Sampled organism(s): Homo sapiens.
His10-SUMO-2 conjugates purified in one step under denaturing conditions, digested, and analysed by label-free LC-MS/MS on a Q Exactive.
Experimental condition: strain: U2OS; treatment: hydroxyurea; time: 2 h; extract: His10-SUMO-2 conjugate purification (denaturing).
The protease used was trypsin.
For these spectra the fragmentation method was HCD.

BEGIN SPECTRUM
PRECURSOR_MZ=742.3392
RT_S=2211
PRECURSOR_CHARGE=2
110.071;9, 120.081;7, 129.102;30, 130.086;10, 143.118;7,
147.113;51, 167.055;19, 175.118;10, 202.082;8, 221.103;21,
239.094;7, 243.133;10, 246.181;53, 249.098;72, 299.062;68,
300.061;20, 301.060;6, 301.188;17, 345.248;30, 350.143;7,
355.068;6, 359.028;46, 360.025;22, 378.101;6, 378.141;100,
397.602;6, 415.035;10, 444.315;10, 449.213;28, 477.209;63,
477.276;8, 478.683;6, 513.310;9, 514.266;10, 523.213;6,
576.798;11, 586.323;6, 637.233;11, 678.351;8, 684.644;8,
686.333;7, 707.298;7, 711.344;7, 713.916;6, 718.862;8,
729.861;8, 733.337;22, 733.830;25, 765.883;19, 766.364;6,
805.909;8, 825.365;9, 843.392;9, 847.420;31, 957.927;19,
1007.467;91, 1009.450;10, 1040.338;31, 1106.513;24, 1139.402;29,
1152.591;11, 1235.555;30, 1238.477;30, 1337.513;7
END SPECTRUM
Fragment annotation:
y1: 147.11
y2: 246.18
y3: 345.25
y4: 444.32
y7: 847.42
y8: 1007.47
y9: 1106.51
y10: 1235.56
b2: 249.10
b3: 378.14
b4: 477.21
b5: 637.23
b8: 1040.34
b9: 1139.40
b10: 1238.48
y1-18: 129.10
y1-17: 130.09
a2: 221.10
a3: 350.14
a4: 449.21
p-18^2+: 733.34
p-17^2+: 733.83
imm(H): 110.07
Top candidate: [-17.0265]-QHEVC[+57.0215]C[+57.0215]QDVVVK (0.99)
Modified residues: cyclisation to pyroglutamate on the N-terminus, carbamidomethylation on C5 and carbamidomethylation on C6; Molecular formula: C61H98N18O21S2; Precursor error: +2.9 ppm; Protein: E3 ubiquitin-protein ligase SHPRH (SHPRH, Q149N8); Species: Homo sapiens; Residues whose order the peaks leave open: Q1-H2, C6-D8